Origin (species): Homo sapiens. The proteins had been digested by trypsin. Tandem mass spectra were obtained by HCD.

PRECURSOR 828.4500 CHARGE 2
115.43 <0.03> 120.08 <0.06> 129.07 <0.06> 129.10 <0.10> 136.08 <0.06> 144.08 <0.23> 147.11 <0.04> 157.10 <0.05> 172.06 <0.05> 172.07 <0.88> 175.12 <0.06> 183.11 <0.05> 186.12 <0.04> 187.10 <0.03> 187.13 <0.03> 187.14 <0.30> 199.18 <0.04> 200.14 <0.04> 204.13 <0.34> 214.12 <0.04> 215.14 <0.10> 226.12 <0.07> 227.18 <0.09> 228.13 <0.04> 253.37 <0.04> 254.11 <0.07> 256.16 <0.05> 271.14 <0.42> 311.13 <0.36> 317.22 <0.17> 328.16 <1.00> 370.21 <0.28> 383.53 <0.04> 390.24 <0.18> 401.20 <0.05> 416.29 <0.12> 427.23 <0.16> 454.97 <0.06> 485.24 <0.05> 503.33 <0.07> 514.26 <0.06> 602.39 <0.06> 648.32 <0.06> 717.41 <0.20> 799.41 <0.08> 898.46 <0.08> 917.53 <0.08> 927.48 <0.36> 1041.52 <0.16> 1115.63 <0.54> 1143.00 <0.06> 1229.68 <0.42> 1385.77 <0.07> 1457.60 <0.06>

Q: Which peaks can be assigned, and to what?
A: b3 328.16, b1 172.07, y11 1115.63, b2 271.14, y12 1229.68, b3-NH3 311.13, y2 204.13, internal-VGVN 370.21, a1 144.08, y7 717.41, y3 317.22, b4 427.23, y4 416.29, y1-H2O 129.10, y9 917.53, b2-NH3 254.11, y14 1385.77, y6 602.39, internal-VGV 256.16, internal-VG 157.10, y2-H2O 186.12, y1 147.11

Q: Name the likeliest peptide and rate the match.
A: [Carbamyl]-QVGVNPTSIDSVVIGK (prob. 0.99)

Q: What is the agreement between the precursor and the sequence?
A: From the calculated m/z, 828.4518, an error of -2.1 ppm follows.